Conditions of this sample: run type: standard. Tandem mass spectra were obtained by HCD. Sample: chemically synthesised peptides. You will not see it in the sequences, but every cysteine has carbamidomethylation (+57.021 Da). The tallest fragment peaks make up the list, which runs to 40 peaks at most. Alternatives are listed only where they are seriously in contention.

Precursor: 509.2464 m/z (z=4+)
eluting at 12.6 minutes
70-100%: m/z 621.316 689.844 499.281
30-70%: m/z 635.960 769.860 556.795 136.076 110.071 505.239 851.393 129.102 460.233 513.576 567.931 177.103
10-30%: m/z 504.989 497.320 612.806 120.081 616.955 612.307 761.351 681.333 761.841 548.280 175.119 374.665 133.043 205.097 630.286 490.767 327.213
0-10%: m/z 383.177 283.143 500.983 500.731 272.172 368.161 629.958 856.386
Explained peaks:
ion	m/z
imm(H)	110.07
imm(F)	120.08
imm(C(cam))	133.04
imm(Y)	136.08
y1	175.12
internal GF-28	177.10
internal GF	205.10
y2	272.17
y5(2+)	327.21
internal GFY	368.16
y11(3+)	460.23
y8-17(2+)	490.77
y4	497.32
y8(2+)	499.28
parent-17(4+)	504.99
parent-17(4+)+i	505.24
y12(3+)	513.58
y9-17(2+)	548.28
y9(2+)	556.80
y13(3+)	567.93
y10-18(2+)	612.31
y10-17(2+)	612.81
y14(3+)	616.96
y10(2+)	621.32
y15(3+)	635.96
y11-17(2+)	681.33
y11(2+)	689.84
y12-17(2+)	761.35
y12(2+)	769.86
y13(2+)	851.39
Interpretation: KGFYCHEDSQERPKPR (confidence 99%)
Mods: only the fixed ones | Error: +1.4 ppm | Precursor neutral mass: 2032.956 Da